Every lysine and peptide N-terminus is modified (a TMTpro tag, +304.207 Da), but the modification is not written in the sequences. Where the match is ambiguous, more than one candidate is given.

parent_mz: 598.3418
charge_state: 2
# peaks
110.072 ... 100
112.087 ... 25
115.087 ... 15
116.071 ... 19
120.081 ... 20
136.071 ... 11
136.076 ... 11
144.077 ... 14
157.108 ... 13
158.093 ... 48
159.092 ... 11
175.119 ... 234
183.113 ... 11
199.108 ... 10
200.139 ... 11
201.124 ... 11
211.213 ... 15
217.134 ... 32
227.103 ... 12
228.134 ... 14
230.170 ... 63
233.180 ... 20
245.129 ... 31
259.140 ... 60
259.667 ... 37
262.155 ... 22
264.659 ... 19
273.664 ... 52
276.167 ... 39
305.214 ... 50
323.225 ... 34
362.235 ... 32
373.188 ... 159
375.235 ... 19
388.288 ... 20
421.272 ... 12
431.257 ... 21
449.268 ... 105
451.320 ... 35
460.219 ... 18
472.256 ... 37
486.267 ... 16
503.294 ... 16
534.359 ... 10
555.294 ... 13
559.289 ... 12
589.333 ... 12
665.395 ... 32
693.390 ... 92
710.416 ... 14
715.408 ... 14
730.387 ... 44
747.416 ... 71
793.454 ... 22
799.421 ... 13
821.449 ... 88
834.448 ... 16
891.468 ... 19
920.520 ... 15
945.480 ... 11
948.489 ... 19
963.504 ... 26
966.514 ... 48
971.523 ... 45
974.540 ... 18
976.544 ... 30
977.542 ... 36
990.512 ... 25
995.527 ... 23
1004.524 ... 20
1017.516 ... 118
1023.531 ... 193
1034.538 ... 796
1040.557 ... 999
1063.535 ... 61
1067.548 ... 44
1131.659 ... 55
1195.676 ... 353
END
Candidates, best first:
1. GSPFQVTR	confident
PTMs: only the fixed ones
Elemental formula: C47[13C]7H87N13[15N]2O15
Theoretical neutral mass: 1194.6682 Da
Backbone bonds with an ion: 6 of 7
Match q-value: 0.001
Taxon: Homo sapiens
Peaks accounted for:
Imm-R-NH3 112.087
Imm-F 120.081
y1-H2O 157.108
y1-NH3 158.093
y1 175.119
y2-NH3 259.140
y2 276.167
intact tag 305.214
b1 362.235
y3 375.235
a2 421.272
b2-H2O 431.257
b2 449.268
y4-NH3 486.267
y4 503.294
parent-H2O²⁺ 589.333
a4 665.395
b4 693.390
y6-NH3 730.387
y6 747.416
a5 793.454
b5 821.449
y7 834.448
b6 920.520
parent 1195.676

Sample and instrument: Species sampled: Homo sapiens. The study seeks molecular signatures of myocardial recovery (reverse remodeling) after left ventricular assist device support in heart failure. Paired pre- and post-LVAD myocardial samples from responders and non-responders, plus non-failing control hearts, were profiled by RNA-seq and TMT proteomics and phosphoproteomics, with follow-up in rodent cardiomyocytes and engineered heart tissues. Enzyme used for proteolysis: trypsin. Tandem mass spectra were obtained on Q Exactive HF-X. Where isotope peaks gave a fragment's charge, it was converted to its singly charged m/z.